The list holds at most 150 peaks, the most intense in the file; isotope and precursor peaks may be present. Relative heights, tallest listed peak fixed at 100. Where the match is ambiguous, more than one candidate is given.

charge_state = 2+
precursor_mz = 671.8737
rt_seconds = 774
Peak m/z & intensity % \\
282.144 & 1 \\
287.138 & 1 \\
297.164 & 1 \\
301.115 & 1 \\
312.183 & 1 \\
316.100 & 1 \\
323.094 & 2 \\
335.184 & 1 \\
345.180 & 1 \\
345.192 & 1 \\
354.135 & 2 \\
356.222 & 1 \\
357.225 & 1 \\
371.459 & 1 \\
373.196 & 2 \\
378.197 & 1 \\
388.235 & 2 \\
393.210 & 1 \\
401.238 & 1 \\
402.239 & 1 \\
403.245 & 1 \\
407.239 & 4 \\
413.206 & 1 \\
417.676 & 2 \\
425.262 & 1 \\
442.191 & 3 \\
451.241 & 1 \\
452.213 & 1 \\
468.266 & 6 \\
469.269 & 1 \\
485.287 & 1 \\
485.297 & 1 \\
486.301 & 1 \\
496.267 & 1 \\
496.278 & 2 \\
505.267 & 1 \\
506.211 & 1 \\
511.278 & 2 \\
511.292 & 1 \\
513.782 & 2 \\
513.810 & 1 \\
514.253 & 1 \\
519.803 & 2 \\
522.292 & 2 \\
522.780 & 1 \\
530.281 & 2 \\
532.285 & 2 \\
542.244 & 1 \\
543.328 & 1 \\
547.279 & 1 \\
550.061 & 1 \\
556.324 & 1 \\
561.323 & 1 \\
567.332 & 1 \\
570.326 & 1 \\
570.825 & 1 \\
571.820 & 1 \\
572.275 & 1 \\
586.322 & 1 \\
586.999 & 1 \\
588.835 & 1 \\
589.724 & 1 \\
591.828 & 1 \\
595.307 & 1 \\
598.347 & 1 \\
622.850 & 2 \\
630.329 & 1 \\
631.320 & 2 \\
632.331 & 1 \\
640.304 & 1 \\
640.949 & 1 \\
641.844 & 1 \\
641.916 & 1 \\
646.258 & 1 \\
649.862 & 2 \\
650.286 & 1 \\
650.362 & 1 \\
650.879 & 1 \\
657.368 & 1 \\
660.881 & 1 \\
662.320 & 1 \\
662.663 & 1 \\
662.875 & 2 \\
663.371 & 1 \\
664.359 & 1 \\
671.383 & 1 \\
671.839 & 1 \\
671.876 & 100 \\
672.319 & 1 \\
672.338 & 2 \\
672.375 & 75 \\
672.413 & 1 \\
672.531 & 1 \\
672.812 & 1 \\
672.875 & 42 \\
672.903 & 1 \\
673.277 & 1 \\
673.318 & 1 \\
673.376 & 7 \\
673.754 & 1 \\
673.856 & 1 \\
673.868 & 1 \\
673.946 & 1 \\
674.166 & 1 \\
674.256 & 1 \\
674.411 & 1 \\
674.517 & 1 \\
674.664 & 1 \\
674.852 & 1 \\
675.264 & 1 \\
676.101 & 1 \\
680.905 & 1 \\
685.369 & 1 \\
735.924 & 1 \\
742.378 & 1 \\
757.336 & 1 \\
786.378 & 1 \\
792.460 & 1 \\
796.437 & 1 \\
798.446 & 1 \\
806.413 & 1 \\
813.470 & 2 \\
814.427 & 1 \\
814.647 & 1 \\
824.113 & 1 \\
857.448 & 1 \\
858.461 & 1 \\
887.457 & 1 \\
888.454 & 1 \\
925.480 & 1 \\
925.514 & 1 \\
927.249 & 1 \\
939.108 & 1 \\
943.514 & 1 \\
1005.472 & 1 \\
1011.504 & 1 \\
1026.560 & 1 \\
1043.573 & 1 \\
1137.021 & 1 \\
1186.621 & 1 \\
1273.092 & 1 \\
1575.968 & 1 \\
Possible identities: {"VTVTETQVPGRR": "99%"}
Modified residues: none | Intensity explained: 57% | Cleavages seen: 7 of 11 | Protein's organism: Cicer arietinum | Observed mass: 1341.733 Da | Specificity: one end was not made by the enzyme
Explained peaks: parent 2+ 671.876, parent 2+ isotope 672.375, y(4)-NH3 468.266, y(7) 2+ 407.239, y(7) 813.470, y(3) 388.235, b(5) 530.281, parent-H2O 2+ 662.875, y(9) 2+ 522.292, b(6) 631.320, y(4)-NH3 isotope 469.269, y(4) 485.297, b(4) 401.238, y(10) 2+ 571.820, y(8)-NH3 925.480, y(5)-NH3 567.332, y(7)-NH3 796.437, y(9) 1043.573, parent-H2O 2+ isotope 663.371, b(7)-NH3 742.378

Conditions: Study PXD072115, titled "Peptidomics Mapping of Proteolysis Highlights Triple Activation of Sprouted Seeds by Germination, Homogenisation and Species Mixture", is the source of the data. Tandem mass spectra were obtained on timsTOF Pro.